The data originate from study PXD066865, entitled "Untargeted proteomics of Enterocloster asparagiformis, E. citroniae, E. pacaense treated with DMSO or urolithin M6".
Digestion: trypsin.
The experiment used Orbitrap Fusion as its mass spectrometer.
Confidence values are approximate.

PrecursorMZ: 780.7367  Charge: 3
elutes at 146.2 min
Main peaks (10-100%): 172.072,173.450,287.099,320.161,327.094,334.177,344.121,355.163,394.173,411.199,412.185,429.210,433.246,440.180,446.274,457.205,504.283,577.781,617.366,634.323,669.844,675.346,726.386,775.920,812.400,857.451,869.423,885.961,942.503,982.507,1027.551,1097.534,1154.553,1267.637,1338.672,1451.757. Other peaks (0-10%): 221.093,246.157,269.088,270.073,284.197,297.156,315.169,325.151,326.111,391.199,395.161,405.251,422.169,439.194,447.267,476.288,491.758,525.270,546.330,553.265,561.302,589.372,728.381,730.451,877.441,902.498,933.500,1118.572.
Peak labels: 172.07 (b2) | 221.09 (int GY) | 246.16 (y2) | 269.09 (b3-H2O) | 270.07 (b3-NH3) | 284.20 (int GII) | 287.10 (b3) | 320.16 (int GYV) | 326.11 (b4-H2O) | 327.09 (b4-NH3) | 334.18 (int IGY) | 344.12 (b4) | 429.21 (a5) | 433.25 (int IGYV) | 439.19 (b5-H2O) | 440.18 (b5-NH3) | 446.27 (y4) | 457.21 (b5) | 491.76 (y9^2) | 553.27 (b6-NH3) | 561.30 (y5) | 577.78 (y11^2) | 634.32 (y12^2) | 669.84 (y13^2) | 675.35 (y6) | 726.39 (y14^2) | 775.92 (y15^2) | 812.40 (y7) | 857.45 (y16^2) | 869.42 (y8) | 877.44 (y17-NH3^2) | 885.96 (y17^2) | 933.50 (y18-H2O^2) | 942.50 (y18^2) | 982.51 (y9) | 1027.55 (y20^2) | 1097.53 (y10) | 1154.55 (y11) | 1267.64 (y12) | 1338.67 (y13) | 1451.76 (y14)
Candidate: NGDGIIGYVLAIGDIGHNDSIAR
Estimated confidence: high, 99%
PTMs: none
Molecular formula: C101H162N30O34
Calculated mass: 2339.1870 Da
Mass error: +0.6 ppm
Cleavages seen: 19 of 22
Source protein: Substrate-binding domain-containing protein (WMQ36_30060, A0ABV1DFR0)
Measured neutral mass: 2339.188 Da